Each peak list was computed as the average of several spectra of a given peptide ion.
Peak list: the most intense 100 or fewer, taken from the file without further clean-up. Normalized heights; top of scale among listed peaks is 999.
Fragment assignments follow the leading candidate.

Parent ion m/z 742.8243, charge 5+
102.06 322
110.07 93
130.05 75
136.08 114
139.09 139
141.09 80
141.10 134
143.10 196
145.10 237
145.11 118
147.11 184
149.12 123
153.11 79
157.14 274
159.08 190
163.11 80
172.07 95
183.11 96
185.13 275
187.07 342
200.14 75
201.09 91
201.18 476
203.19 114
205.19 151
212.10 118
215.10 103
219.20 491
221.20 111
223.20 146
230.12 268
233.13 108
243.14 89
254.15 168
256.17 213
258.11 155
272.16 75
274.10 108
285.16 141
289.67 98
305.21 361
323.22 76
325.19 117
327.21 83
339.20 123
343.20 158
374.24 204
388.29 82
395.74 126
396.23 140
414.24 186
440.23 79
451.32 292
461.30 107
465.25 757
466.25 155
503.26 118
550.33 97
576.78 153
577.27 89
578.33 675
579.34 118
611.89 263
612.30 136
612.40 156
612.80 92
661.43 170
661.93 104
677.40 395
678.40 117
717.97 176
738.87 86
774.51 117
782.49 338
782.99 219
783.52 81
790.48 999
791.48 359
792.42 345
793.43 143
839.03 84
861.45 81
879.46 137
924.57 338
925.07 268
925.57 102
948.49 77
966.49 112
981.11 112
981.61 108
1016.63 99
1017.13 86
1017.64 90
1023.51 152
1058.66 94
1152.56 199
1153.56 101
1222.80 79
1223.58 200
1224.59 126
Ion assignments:
ion	m/z
y(1) +K[+304.2054]	451.32
y(4) +PNQ	790.48
y(4)++	395.74
y(5)++ +K[+304.2054]	611.89
y(6)++ +V	661.43
y(7)++ +L	717.97
y(8)++ +E	782.49
y(9)++ +I	839.03
y(11)++ +GN	924.57
y(12)++ +I	981.11
y(13)++ +A	1016.63
b(1) +[+304.2054]-C[+57.0215]	465.25
b(2) +I	578.33
b(3) +V	677.40
b(4) +D	792.42
b(5) +S	879.46
b(6) +S	966.49
b(7) +G	1023.51
b(8) +E	1152.56
b(5)-H2O	861.45
b(6)-H2O	948.49
a(2)	550.33
SAA-H2O internal	212.10
SAA internal	230.12
ALS-H2O internal	254.15
AAL internal	256.17
GEA internal	258.11
ALS internal	272.16
SGE internal	274.10
IGN internal	285.16
AALA internal	327.21
ALSA internal	343.20
ELVK[+304.2054] internal	774.51
imm. E	102.06
whole tag	305.21
b(1) iso1	466.25
b(2) iso1	579.34
y(5)++ iso1	612.40
y(6)++ iso1	661.93
b(3) iso1	678.40
y(8)++ iso1	782.99
y(4) iso1	791.48
b(4) iso1	793.43
y(11)++ iso1	925.07
y(11)++ iso2	925.57
y(12)++ iso1	981.61
y(13)++ iso1	1017.13
y(13)++ iso2	1017.64
b(8) iso1	1153.56
Candidate peptides:
1) [+304.2054]-C[+57.0215]IVDSSGEALSAALAIGNIELVK[+304.2054]PNQK[+304.2054]: 0.99
Modifications: an iTRAQ 8-plex tag on the N-terminus, carbamidomethylation on C1, an iTRAQ 8-plex tag on K23 and an iTRAQ 8-plex tag on K27; Elemental formula: C141[13C]21H277N42[15N]3O50S; Explained intensity: 59%; Backbone bonds with an ion: 18 of 26; Protein match: ATP-dependent 6-phosphofructokinase isozyme 2 (pfkB, P06999); Order not fixed by the main ion series: A9-L14, G17-N18, P24-Q26

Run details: Sample source (organism): Escherichia coli. For these spectra the fragmentation method was HCD.